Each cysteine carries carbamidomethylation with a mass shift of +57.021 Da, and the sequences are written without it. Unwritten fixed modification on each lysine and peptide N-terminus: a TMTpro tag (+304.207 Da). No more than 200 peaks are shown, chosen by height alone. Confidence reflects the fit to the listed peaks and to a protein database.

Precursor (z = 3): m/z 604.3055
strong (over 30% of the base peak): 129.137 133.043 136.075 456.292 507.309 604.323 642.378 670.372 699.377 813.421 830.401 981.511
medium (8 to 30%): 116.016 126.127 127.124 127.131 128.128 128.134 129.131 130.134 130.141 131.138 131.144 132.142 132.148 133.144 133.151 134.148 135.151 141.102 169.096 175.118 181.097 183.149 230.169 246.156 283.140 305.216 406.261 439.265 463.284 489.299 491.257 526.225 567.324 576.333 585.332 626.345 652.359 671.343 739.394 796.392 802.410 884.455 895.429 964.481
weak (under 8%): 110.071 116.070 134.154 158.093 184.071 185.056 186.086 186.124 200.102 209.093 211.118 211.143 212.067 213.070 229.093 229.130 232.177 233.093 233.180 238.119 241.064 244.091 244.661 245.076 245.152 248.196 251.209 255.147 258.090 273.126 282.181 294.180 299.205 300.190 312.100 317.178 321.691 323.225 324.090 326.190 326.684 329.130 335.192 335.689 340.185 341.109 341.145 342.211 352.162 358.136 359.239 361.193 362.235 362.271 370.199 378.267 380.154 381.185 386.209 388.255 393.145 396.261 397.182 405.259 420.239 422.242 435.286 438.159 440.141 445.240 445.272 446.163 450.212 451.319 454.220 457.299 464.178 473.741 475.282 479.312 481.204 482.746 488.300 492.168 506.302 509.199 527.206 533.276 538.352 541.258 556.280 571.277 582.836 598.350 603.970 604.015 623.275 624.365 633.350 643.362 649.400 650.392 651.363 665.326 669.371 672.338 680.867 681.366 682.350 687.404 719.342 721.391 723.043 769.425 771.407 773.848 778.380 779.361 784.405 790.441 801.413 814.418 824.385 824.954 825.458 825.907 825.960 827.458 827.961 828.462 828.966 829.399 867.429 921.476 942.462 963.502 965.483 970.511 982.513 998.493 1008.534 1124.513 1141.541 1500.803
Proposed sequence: TTYCPANNEPIAR (secure)
Monoisotopic mass: 1809.9004 Da; Precursor mass error: -3.2 ppm; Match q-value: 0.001; Protein match: Alpha-aminoadipic semialdehyde dehydrogenase (ALDH7A1, P49419); Location: 67-79; Taxon: Homo sapiens; Precursor neutral mass: 1809.895 Da
Peaks accounted for: 670.37 is b3; 981.51 is y9; 136.08 is imm. Y; 507.31 is b2; 133.04 is imm. C(cam); 456.29 is y4; 813.42 is y7; 830.40 is b4; 642.38 is a3; 699.38 is y6; 129.14 is tag reporter; 489.30 is b2-H2O; 175.12 is y1; 406.26 is b1; 964.48 is y9-NH3; 884.46 is y8; 130.13 is tag reporter; 802.41 is a4; 129.13 is tag reporter; 127.13 is tag reporter; 130.14 is tag reporter; 131.14 is tag reporter; 135.15 is tag reporter; 141.10 is PA-CO internal; 133.15 is tag reporter; 131.14 is tag reporter; 169.10 is PA internal; 652.36 is b3-H2O; 585.33 is y5; 796.39 is y7-NH3; 439.27 is y4-NH3; 283.14 is PAN internal; 127.12 is tag reporter; 133.14 is tag reporter; 132.15 is tag reporter; 526.23 is PANNE internal; 128.13 is tag reporter; 183.15 is PI-CO internal; 128.13 is tag reporter; 126.13 is tag reporter; 132.14 is tag reporter; 567.32 is y5-H2O; 134.15 is tag reporter; 491.26 is y9^2+; 246.16 is y2; 305.22 is whole tag; 682.35 is y6-NH3; 229.09 is NN internal; 867.43 is y8-NH3; 229.13 is y2-NH3; 134.15 is tag reporter; 479.31 is a2; 378.27 is a1; 482.75 is y9-NH3^2+; 814.42 is y7 isotope; 982.51 is y9 isotope; 282.18 is PIA internal; 211.14 is PI internal; 244.09 is NE internal; 158.09 is y1-NH3; 186.09 is AN internal; 1141.54 is y10; 397.18 is PANN internal; 998.49 is b6; 358.14 is NNE internal; 681.37 is y6-H2O; 965.48 is y9-NH3 isotope; 341.15 is NEP internal; 340.19 is EPI internal; 623.28 is PANNEP internal; 1124.51 is y10-NH3; 359.24 is y3; 963.50 is y9-H2O; 258.09 is CP internal; 342.21 is y3-NH3; 571.28 is y10^2+; 457.30 is y4 isotope; 381.19 is y10^3+

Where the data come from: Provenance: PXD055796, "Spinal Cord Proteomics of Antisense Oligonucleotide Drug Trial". The specimen is from Homo sapiens. The sample: run type: fraction series; material: spinal cord tissue; extract: high-pH reversed-phase peptide fraction; fraction: 58. Cleaved with trypsin. MS/MS on Orbitrap Astral, fragmentation by HCD.